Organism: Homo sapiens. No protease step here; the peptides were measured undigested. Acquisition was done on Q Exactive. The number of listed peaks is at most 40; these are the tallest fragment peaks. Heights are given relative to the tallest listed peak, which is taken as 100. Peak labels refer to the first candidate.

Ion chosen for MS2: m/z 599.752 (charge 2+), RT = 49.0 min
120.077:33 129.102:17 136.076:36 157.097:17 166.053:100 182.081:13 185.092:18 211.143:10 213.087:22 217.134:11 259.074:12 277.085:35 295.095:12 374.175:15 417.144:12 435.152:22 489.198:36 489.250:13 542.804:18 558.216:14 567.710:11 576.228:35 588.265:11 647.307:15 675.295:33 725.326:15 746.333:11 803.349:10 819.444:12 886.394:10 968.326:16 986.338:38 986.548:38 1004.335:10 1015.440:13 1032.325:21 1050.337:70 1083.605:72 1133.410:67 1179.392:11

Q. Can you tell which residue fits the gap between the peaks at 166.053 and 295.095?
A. The gap equals 129.042 and corresponds to glutamate (E), which has a residue mass of 129.043.

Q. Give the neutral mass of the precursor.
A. (m/z − 1.00728) × 2 = 1197.489 Da.

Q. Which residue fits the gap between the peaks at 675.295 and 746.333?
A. Between the peaks lies a gap of 71.038, matching alanine (A), for which the residue mass is 71.037.

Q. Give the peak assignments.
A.
* 166.053 = y1
* 489.198 = int(PFED)
* 277.085 = y2-H2O
* 576.228 = b5
* 675.295 = b6
* 435.152 = y4-H2O
* 185.092 = b2
* 157.097 = a2
* 558.216 = b5-H2O
* 1015.440 = b10-H2O
* 295.095 = y2
* 746.333 = b7
* 588.265 = int(PFEDV)
* 886.394 = b9-H2O
* 803.349 = b8

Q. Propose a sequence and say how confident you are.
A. SPFEDVAGTEM[Oxidation] (99%)